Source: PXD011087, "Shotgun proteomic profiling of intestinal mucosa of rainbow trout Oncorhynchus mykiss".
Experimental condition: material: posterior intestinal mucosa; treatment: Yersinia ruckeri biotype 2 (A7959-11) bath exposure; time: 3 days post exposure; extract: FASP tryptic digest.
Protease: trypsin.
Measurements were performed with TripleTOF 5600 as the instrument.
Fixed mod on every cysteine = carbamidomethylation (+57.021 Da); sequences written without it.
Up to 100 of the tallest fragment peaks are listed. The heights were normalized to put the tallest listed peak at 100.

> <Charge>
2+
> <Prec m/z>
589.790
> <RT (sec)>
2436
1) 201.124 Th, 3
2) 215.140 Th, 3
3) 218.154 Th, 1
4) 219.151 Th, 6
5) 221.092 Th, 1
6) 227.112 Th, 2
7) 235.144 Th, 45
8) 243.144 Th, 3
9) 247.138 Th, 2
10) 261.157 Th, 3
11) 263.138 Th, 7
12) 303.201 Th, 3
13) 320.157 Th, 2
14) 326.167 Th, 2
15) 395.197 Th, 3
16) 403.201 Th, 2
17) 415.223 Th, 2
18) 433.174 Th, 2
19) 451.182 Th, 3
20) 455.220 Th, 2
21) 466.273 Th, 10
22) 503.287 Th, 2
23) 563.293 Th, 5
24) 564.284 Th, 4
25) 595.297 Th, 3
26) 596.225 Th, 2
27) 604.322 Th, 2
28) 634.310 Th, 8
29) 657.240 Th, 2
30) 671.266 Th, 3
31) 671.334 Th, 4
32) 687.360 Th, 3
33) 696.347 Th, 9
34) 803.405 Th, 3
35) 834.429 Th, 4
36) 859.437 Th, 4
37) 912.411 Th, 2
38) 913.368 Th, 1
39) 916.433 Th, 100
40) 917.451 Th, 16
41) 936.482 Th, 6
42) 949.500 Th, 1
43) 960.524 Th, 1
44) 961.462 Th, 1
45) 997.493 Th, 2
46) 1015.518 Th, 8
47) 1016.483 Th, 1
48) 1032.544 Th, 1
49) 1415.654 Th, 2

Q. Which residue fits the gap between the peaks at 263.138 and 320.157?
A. Gap of 57.019 observed, consistent with residue mass 57.021 for glycine (G).

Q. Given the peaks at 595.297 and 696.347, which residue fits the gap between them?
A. Observed 101.050, residue mass 101.048, matched to threonine (T).

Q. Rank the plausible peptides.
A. YVGYTEYGVK
Posterior probability: 0.99

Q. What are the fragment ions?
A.
m/z 221.092: int(GY)
m/z 235.144: a_2
m/z 263.138: b_2
m/z 303.201: y_3
m/z 320.157: b_3
m/z 451.182: int(GYTE)
m/z 466.273: y_4
m/z 595.297: y_5
m/z 696.347: y_6
m/z 859.437: y_7
m/z 916.433: y_8
m/z 997.493: y_9-H2O
m/z 1015.518: y_9

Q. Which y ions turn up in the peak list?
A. y3, y4, y5, y6, y7, y8 and y9.

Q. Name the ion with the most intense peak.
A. What appears at m/z 916.433 is y_8, namely the last 8 residues (GYTEYGVK), charge 1+.

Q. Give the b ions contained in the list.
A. b2 and b3.